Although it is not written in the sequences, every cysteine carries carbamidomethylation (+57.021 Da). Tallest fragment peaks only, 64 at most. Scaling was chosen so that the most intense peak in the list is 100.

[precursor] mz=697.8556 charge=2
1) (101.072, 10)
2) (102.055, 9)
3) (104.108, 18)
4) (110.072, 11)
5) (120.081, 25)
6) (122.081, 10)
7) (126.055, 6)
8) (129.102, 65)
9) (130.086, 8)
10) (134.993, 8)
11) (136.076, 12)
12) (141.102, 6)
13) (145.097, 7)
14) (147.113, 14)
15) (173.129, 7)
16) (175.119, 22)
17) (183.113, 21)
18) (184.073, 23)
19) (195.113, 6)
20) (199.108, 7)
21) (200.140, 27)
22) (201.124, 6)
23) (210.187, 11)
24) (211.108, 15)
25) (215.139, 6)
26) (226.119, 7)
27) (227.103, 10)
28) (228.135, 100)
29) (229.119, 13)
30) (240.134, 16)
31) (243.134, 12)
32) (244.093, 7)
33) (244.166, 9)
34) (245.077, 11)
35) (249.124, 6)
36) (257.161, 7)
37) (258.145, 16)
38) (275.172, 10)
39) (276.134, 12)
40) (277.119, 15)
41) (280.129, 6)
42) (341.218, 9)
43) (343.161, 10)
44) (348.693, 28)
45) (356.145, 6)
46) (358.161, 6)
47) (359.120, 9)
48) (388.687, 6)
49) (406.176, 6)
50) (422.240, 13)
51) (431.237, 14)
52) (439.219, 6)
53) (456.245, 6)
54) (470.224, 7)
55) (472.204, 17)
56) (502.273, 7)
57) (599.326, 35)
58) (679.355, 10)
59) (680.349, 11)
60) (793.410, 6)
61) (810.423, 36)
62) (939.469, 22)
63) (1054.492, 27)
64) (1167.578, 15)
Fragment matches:
175.119: y1 +R
431.237: y4 +GAQ
502.273: y5 +A
599.326: y6 +P
348.693: y7++ +P
810.423: y8 +N
939.469: y9 +E
1054.492: y10 +D
1167.578: y11 +L
228.135: b2 +IN
341.218: b3 +L
456.245: b4 +D
679.355: y7-NH3
211.108: b2-NH3
439.219: b4-NH3
200.140: a2
195.113: internal PP
201.124: internal LD-CO
226.119: internal PAG
229.119: internal LD
244.093: internal EN
245.077: internal DE
343.161: internal NLD
358.161: internal LDE
359.120: internal DEN
472.204: internal NLDE
101.072: imm Q
102.055: imm E
Proposed peptide: INLDENPPAGAQR
Probability: 99%
Mods: none
Calculated mass: 1393.6950 Da
Precursor error: +1.2 ppm
Precursor neutral mass: 1393.697 Da

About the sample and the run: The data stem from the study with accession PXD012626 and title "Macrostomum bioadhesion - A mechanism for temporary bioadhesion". Sample organism: Macrostomum lignano. Proteolysis was carried out with trypsin. The instrument in this experiment was Q Exactive; ions were fragmented by HCD.